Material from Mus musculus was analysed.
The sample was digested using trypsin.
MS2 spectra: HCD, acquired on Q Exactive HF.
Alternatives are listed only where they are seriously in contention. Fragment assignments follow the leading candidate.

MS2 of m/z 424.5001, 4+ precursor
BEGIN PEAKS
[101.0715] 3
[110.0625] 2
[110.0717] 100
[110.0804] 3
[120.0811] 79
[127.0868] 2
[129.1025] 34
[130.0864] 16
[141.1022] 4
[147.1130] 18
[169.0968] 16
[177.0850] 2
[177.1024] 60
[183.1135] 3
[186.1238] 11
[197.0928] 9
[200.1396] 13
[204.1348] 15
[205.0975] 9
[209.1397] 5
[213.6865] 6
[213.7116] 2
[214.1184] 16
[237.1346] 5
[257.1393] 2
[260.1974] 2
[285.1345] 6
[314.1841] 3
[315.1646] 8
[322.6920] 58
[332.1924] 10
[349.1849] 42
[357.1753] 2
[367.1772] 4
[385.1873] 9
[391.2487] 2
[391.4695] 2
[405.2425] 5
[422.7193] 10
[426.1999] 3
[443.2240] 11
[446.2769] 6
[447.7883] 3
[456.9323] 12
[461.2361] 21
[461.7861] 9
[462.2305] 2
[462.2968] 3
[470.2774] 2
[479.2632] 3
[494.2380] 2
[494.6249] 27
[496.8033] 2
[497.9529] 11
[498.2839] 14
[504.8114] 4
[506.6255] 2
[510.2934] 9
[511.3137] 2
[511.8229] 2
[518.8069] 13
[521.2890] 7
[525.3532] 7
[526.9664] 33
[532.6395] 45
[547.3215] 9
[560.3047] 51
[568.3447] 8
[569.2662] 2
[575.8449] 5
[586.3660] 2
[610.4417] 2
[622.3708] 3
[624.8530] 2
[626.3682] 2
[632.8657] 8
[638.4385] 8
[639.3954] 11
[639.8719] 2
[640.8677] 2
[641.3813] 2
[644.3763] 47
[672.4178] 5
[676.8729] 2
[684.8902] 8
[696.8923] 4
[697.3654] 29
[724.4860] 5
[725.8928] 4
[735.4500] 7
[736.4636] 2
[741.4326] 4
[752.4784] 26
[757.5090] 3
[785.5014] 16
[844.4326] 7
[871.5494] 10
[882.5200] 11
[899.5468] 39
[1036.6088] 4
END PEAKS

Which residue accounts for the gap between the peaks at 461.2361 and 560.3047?
Here the gap is 99.0686, a match for valine (V) with its residue mass of 99.0684.

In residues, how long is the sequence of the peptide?
It has 15 residues.

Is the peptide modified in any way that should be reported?
No, nothing to report.

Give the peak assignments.
- 147.1130: y1 +K
- 204.1348: y2 +G
- 332.1924: y3 +Q
- 461.2361: y4 +E
- 560.3047: y5 +V
- 697.3654: y6 +H
- 349.1849: y6++
- 844.4326: y7 +F
- 422.7193: y7++
- 479.2632: y8++ +L
- 684.8902: y12++
- 456.9323: y12+++
- 741.4326: y13++ +L
- 494.6249: y13+++
- 532.6395: y14+++ +N
- 214.1184: b2 +VN
- 568.3447: b10++
- 497.9529: b13+++ +VEQ
- 129.1025: y1-H2O
- 130.0864: y1-NH3
- 314.1841: y3-H2O
- 315.1646: y3-NH3
- 443.2240: y4-H2O
- 197.0928: b2-NH3
- 186.1238: a2
- 209.1397: HV-CO internal
- 237.1346: HV internal
- 257.1393: FH-CO internal
- 285.1345: FH internal
- 357.1753: VEQ internal
- 494.2380: HVEQ internal
- 101.0715: Imm-Q
- 110.0717: Imm-H
- 120.0811: Imm-F
- 498.2839: b13+++ 13C

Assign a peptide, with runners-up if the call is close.
VNLARLALFHVEQGK [99%]

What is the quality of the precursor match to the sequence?
Since the calculated m/z is 424.4980, the error works out to +5.0 ppm.

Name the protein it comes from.
Isoaspartyl peptidase/L-asparaginase (Asrgl1, Q8C0M9), residues 245 to 259.

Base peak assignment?
At m/z 110.0717: Imm-H, corresponding to the immonium ion of histidine.

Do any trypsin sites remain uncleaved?
1, located after R5.